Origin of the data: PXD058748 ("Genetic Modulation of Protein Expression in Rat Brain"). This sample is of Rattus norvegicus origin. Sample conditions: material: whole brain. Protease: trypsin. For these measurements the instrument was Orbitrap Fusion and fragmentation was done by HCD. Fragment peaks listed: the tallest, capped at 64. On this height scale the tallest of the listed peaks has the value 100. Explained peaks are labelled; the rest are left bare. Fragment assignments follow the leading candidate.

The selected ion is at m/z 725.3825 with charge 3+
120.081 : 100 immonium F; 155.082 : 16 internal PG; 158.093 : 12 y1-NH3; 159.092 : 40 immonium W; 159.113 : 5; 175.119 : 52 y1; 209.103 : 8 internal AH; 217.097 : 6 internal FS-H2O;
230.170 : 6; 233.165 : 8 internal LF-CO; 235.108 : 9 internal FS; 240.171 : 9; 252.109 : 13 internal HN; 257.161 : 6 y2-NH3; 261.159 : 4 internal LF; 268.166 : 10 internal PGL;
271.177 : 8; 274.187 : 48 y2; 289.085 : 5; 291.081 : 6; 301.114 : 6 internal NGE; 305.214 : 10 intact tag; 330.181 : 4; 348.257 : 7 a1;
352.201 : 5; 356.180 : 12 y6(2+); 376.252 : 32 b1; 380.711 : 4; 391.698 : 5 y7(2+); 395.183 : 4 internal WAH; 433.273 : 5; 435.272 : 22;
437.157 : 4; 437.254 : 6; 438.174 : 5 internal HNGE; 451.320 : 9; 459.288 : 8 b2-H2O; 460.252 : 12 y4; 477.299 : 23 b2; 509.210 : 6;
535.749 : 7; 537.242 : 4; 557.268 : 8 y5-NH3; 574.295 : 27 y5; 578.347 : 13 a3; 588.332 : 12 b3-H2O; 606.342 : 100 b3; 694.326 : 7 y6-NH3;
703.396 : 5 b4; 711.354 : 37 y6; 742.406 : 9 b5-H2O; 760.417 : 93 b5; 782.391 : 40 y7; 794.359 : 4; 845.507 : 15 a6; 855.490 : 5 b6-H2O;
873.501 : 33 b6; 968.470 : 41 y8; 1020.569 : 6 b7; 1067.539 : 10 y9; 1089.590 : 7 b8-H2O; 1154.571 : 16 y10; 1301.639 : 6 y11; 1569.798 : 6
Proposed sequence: (+304.21)-ATEPGLFSVWAHNGEVR (prob. 0.99)
Molecular formula: C92[13C]7H149N25[15N]2O28
Mass error: +0.7 ppm
Matched intensity: 88%
Bonds covered: 15 of 16
Measured neutral mass: 2173.126 Da
Order not fixed by the main ion series: G14-E15